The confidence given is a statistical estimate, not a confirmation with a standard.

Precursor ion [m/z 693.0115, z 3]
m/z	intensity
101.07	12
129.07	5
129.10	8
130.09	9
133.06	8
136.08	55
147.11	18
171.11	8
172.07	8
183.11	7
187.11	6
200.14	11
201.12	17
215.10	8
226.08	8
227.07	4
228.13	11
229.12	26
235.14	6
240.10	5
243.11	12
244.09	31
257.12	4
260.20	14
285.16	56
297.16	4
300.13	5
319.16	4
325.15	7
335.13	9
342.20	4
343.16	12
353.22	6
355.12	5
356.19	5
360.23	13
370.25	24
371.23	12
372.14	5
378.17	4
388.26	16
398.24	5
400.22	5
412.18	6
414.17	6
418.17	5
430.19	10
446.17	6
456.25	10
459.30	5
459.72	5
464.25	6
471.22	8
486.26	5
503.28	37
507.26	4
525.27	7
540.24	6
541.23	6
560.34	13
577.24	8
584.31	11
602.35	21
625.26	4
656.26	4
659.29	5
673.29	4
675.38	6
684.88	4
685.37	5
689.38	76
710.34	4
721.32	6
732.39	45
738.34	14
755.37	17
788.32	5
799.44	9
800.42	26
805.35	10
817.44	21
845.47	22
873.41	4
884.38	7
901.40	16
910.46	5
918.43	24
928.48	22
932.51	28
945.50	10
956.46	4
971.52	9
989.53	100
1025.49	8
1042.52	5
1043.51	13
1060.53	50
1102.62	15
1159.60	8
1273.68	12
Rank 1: IDINQGNYVDQQSVDQLK
ID confidence: confident
Other possibilities: n/a
Modifications: none
Theoretical neutral mass: 2076.0124 Da
Mass error: +0.1 ppm
Explained intensity: 58%
Backbone bonds with an ion: 15 of 17
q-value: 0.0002
Measured neutral mass: 2076.013 Da
Residues whose order the peaks leave open: I1-D2, G6-N7
Fragment assignments: Q immonium 101.07, y1-H2O 129.10, y1-NH3 130.09, Y immonium 136.08, y1 147.11, GN internal 172.07, SV internal 187.11, IN-CO internal 200.14, a2 201.12, VD internal 215.10, IN internal 228.13, b2 229.12, NQ internal 243.11, DQ internal 244.09, QQ internal 257.12, y2 260.20, NQG internal 300.13, GNY internal 335.13, b3 342.20, DIN internal 343.16, INQ internal 356.19, y3-H2O 370.25, y3-NH3 371.23, YVD internal 378.17, y3 388.26, y7-H2O++ 400.22, QSVD internal 430.19, b4 456.25, y8-H2O++ 464.25, DINQ internal 471.22, y4-NH3 486.26, y4 503.28, b5 584.31, y5 602.35, y6 689.38, y12-NH3++ 710.34, b7-NH3 738.34, b7 755.37, y7-H2O 799.44, y7-NH3 800.42, y7 817.44, b8-NH3 901.40, b8 918.43, y8-NH3 928.48, y8 945.50, y9-H2O 1042.52, y9-NH3 1043.51, y9 1060.53, y10 1159.60
Probable co-eluting peptide: IGNLGSLGDTVNVK (2+), giving b2 171.11, b3 285.16, y3 360.23, y4 459.30, y5 560.34, y7 732.39, y8 845.47, y9 932.51, y10 989.53, y11 1102.62, y13 1273.68

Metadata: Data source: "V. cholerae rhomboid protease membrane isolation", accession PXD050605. Sample origin: Vibrio cholerae O1 biovar El Tor str. N16961. Digestion enzyme: trypsin. The instrument used was Orbitrap Fusion Lumos.